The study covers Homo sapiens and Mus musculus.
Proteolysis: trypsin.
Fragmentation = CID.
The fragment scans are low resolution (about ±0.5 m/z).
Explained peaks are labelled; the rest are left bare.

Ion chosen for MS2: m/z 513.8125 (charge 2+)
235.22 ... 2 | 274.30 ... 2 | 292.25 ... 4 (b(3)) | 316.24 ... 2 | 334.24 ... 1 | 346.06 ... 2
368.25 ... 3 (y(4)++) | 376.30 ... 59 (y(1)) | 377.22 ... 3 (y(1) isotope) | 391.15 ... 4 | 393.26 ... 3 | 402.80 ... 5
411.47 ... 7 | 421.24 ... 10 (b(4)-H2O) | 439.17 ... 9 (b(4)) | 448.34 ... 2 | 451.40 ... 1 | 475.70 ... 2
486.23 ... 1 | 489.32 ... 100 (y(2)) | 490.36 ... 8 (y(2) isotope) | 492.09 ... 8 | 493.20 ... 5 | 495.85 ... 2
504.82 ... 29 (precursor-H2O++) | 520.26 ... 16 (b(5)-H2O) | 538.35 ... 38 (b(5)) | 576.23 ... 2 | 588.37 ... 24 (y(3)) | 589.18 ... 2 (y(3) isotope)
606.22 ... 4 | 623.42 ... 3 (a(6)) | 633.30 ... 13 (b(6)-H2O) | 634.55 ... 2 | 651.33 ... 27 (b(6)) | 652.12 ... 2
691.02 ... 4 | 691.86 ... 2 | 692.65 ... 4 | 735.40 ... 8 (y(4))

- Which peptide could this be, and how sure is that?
  FGSFVLK(tmt) (0.99)